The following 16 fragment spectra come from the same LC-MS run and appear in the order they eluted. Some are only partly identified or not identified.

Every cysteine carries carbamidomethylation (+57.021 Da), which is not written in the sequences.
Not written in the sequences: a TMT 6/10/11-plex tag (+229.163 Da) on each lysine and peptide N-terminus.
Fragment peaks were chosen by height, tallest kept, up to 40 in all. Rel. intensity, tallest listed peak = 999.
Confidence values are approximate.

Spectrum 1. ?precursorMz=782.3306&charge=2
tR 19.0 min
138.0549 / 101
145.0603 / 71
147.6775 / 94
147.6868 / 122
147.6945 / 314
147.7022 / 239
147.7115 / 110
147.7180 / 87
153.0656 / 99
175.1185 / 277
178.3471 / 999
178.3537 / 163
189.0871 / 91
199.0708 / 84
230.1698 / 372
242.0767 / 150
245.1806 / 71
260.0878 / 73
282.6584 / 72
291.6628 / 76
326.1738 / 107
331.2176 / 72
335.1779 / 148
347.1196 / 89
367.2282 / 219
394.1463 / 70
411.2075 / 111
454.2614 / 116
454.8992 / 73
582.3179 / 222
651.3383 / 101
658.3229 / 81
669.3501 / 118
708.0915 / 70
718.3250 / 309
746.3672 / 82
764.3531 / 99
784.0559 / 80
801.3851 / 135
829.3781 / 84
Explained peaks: no assignments
First choice: not identified

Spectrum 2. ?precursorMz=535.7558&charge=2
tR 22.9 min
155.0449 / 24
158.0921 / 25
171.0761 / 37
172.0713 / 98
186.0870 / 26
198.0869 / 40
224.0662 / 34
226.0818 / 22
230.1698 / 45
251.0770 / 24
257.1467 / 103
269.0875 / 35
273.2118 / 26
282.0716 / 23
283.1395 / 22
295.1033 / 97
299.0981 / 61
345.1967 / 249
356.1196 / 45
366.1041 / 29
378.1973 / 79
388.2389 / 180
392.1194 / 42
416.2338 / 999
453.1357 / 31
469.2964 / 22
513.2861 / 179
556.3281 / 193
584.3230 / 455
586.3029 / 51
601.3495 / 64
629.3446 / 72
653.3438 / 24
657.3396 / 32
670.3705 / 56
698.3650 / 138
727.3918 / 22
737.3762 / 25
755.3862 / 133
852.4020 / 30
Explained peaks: no assignments
First choice: no peptide assigned

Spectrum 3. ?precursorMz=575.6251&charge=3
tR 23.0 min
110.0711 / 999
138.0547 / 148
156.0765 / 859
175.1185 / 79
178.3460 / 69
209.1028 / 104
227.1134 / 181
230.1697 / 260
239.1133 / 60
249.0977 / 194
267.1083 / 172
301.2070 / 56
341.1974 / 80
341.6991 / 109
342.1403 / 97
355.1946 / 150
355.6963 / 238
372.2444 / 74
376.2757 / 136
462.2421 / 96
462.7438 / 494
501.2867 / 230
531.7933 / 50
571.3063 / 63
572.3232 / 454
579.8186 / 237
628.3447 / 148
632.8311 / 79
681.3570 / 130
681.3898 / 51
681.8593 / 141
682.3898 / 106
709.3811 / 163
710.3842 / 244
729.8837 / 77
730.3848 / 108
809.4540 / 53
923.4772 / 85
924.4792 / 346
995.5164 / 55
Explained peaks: no assignments
First choice: no reliable match

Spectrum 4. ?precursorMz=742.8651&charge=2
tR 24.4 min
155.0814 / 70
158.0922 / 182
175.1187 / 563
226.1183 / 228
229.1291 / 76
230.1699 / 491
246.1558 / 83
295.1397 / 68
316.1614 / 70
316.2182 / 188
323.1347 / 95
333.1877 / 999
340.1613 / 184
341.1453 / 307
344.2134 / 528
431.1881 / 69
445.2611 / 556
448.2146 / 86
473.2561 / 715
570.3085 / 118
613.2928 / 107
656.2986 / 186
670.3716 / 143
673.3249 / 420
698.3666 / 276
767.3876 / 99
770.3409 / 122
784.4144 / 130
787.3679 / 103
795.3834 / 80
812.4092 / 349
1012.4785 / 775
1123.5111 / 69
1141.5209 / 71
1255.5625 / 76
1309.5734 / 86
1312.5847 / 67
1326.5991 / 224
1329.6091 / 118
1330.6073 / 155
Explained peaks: no assignments
First choice: unassigned

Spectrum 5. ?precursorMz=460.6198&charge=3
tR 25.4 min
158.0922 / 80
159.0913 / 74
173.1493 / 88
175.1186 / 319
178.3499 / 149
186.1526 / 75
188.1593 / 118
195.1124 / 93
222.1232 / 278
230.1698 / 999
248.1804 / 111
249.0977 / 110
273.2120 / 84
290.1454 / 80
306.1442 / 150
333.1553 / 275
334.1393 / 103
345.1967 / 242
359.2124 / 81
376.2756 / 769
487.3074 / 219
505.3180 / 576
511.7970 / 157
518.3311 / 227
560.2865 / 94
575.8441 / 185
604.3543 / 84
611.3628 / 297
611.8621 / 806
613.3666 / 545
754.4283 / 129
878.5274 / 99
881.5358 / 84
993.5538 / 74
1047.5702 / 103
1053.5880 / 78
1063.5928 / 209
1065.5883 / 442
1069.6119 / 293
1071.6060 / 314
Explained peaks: no assignments
First choice: no peptide assigned

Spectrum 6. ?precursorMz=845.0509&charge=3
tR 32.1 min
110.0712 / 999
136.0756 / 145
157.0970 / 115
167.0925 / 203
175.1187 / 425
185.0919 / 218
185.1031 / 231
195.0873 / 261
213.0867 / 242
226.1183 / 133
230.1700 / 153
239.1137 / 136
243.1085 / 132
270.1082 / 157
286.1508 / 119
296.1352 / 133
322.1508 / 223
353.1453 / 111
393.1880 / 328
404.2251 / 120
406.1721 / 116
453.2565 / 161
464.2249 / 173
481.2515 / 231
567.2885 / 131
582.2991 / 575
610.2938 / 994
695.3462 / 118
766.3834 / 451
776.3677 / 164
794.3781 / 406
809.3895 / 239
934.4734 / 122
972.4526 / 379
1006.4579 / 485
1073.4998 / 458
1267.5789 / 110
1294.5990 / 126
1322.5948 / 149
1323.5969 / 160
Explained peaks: no assignments
First choice: no reliable match

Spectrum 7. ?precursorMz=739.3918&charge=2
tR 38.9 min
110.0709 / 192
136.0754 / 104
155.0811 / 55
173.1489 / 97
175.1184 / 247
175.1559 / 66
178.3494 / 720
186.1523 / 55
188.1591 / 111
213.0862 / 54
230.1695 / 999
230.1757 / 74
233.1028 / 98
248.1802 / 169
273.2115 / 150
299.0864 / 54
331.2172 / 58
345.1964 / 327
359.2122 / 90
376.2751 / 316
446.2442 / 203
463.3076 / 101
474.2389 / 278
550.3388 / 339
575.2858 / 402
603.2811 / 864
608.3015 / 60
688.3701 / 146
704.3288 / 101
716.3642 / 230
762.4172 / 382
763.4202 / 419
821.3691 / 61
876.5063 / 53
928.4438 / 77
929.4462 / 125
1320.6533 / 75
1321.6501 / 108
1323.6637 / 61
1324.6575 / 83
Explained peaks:
- y1, 376.2751
- y2, 463.3076
- y3, 550.3388
- y5, 762.4172
- b1, 345.1964
- b2, 474.2389
- b3, 603.2811
- b4, 716.3642
- b6, 928.4438
- a2, 446.2442
- a3, 575.2858
- a4, 688.3701
- internal PD, 213.0862
- tag ion, 230.1695
First choice: DEEIPDSSK
Confidence in the match: 98%
Error: -1.6 ppm
Order taken from the database: P5-D6

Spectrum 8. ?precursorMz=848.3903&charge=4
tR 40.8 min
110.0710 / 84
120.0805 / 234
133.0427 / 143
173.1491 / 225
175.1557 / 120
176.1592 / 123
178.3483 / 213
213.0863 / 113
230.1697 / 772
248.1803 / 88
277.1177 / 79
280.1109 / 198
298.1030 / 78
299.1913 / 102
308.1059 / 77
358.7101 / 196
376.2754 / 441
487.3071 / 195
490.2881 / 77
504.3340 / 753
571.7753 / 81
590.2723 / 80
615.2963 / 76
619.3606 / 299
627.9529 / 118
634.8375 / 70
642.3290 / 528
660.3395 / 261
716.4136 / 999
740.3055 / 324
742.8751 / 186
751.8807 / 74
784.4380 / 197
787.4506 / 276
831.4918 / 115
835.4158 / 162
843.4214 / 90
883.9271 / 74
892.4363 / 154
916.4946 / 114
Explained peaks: no assignments
First choice: unassigned

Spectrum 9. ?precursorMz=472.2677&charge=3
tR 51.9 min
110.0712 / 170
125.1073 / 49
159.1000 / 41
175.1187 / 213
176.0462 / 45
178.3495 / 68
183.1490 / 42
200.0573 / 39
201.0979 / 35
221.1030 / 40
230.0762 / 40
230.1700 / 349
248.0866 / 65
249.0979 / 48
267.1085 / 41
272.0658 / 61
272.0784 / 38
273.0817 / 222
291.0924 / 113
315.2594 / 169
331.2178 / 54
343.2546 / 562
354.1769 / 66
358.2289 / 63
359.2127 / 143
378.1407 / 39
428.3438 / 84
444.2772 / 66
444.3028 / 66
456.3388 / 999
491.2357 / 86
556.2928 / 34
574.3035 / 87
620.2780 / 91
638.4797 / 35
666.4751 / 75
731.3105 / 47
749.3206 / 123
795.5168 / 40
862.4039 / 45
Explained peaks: no assignments
First choice: not identified

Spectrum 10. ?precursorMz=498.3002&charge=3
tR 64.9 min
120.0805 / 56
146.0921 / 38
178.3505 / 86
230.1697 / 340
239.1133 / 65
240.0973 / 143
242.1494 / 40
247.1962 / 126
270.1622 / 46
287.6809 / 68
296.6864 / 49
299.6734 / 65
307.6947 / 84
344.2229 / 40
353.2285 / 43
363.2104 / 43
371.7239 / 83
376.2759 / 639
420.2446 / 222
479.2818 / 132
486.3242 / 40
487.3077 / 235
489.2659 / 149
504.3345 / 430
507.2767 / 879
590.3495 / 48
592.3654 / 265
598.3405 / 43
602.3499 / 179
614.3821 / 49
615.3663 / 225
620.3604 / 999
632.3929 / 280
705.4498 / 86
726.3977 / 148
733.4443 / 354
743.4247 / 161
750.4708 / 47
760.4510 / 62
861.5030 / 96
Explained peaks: no assignments
First choice: unassigned

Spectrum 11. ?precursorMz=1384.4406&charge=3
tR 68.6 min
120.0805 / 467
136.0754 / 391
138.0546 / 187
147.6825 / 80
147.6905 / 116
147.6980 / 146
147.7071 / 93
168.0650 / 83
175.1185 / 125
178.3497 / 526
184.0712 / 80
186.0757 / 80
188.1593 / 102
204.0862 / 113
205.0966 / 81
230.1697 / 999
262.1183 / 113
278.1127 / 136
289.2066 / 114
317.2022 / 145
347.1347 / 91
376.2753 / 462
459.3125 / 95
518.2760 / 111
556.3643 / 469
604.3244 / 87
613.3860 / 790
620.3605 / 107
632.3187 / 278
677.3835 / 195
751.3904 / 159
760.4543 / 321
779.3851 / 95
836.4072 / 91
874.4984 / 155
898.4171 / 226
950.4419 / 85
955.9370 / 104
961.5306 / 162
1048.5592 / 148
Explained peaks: no assignments
First choice: no confident match

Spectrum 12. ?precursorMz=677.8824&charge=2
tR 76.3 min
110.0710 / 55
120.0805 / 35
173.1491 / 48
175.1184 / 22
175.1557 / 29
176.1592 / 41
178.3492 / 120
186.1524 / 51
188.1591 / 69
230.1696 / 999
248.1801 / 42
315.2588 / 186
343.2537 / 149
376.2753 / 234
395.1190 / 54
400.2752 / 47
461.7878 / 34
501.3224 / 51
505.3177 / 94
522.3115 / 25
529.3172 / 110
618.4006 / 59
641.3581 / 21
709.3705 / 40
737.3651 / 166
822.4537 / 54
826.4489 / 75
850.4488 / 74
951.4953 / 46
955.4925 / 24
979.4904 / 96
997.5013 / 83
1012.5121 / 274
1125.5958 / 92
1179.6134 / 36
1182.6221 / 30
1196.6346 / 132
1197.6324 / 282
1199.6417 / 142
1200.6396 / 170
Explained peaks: no assignments
First choice: unassigned

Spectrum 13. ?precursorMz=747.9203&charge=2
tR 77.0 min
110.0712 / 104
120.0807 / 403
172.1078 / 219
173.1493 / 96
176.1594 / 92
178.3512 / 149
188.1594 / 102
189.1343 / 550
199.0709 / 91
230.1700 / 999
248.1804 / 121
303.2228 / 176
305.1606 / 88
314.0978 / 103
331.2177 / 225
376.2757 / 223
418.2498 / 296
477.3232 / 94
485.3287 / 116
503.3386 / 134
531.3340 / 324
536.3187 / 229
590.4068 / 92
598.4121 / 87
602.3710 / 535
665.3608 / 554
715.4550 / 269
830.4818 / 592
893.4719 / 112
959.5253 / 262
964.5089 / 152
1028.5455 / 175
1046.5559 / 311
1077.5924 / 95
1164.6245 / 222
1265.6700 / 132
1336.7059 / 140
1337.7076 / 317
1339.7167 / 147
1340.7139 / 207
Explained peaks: no assignments
First choice: no confident match

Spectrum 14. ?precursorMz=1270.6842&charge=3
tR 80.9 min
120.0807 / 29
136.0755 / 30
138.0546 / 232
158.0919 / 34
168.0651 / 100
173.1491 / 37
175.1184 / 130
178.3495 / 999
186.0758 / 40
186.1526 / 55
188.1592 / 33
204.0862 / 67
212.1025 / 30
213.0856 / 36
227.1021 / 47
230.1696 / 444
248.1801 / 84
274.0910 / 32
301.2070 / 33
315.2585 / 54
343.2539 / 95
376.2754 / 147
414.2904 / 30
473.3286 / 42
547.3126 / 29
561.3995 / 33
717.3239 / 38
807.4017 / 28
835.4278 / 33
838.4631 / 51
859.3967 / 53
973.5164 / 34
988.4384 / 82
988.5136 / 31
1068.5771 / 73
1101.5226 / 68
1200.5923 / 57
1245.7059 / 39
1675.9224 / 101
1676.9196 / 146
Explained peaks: no assignments
First choice: no peptide assigned

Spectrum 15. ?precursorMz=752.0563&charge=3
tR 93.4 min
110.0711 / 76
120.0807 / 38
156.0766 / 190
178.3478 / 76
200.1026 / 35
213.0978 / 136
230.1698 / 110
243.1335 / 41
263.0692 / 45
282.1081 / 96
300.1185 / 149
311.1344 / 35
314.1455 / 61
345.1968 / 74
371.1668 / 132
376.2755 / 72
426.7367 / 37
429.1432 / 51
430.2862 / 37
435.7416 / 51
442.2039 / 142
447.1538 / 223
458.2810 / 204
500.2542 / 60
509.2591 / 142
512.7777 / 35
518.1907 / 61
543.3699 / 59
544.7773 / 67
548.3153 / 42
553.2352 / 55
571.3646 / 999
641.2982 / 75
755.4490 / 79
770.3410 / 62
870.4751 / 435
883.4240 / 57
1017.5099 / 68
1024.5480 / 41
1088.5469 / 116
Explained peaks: no assignments
First choice: no reliable match

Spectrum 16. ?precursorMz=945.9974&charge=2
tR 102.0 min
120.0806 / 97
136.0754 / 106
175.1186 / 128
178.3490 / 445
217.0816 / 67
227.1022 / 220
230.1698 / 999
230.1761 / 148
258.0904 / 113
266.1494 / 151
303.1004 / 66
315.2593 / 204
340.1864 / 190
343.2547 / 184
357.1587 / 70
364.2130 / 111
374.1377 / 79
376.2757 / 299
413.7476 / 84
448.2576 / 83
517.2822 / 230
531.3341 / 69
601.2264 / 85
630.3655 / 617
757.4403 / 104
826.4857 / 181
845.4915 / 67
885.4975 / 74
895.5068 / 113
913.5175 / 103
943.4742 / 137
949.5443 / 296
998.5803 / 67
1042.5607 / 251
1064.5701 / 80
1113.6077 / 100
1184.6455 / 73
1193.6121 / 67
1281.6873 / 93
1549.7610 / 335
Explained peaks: no assignments
First choice: no reliable match

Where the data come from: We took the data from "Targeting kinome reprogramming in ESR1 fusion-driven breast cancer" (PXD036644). Species in the dataset: Homo sapiens and Mus musculus. Sample conditions: material: patient-derived xenograft tumor; clinical group: ER-positive breast cancer; fraction: 04. Proteolysis was carried out with trypsin. Instrument used: LTQ Orbitrap. Fragmentation used: HCD.